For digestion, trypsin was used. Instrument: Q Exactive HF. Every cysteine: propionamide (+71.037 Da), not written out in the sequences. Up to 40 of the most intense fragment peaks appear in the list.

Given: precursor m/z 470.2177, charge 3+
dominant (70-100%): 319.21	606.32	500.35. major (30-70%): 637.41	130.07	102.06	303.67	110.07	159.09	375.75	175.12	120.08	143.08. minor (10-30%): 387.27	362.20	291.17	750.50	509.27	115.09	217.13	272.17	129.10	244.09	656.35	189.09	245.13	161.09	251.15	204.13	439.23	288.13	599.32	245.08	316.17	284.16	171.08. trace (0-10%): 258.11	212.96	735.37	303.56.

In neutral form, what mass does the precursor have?
Result 1407.631 Da; calc: (m/z − 1.00728) × 3.

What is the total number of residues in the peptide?
Residues: 13.

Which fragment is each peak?
204.13	y2
291.17	y3
362.20	y4
509.27	y5
606.32	y6
303.67	y6 2+
735.37	y7
143.08	b2
258.11	b3
129.10	y1-H2O
115.09	a2
316.17	int(PFA)
102.06	imm E
120.08	imm F
159.09	imm W

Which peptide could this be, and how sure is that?
AADETWEPFASGK (0.99)

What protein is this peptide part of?
Transthyretin (TTR, O46375), residues 56 to 68.